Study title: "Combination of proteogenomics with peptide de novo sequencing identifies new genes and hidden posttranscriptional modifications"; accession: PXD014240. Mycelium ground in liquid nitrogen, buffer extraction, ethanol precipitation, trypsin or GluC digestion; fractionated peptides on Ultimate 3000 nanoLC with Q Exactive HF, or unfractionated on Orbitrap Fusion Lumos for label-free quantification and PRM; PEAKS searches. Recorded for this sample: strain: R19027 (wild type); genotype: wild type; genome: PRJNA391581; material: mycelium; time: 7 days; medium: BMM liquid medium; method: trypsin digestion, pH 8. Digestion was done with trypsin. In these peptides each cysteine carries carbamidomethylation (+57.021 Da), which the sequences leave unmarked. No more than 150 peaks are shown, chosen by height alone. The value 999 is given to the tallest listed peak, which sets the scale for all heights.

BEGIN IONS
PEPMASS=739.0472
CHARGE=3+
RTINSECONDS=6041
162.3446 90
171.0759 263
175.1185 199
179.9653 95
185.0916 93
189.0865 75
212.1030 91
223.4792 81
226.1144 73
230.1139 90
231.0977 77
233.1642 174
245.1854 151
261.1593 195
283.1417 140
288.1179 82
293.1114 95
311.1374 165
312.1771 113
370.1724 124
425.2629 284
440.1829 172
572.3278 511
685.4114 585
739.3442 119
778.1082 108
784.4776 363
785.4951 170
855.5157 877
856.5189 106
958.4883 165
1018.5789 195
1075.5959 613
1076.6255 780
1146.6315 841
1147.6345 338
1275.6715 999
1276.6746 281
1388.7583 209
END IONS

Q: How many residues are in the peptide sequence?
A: 20 amino acid residues.

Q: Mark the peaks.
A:
175.1185 → y1+
312.1771 → y2+
425.2629 → y3+
572.3278 → y4+
685.4114 → y5+
784.4776 → y6+
855.5157 → y7+
1018.5789 → y8+
1075.5959 → y9+
1146.6315 → y10+
1275.6715 → y11+
1388.7583 → y12+
230.1139 → b3+
212.1030 → b3-H2O+
370.1724 → b5-H2O+
171.0759 → internal TS-H2O
189.0865 → internal TS
233.1642 → internal FL-CO
261.1593 → internal FL
283.1417 → internal YF-CO
288.1179 → internal SAE
293.1114 → internal EY
311.1374 → internal YF
440.1829 → internal EYF
856.5189 → y7+ isotope
1147.6345 → y10+ isotope
1276.6746 → y11+ isotope

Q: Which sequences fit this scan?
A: GATSAEYFLEAGYAVLFLHR [0.99]

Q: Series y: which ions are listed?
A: y1, y2, y3, y4, y5, y6, y7, y8, y9, y10, y11 and y12.

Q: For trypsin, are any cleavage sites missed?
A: No.

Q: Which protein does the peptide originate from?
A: Phosphopantothenate-cysteine ligase (SMACR_05243, A0A8S8ZTD0), residues 82 to 101.

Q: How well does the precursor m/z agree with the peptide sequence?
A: Theoretical m/z 739.0443; mass error +4.0 ppm.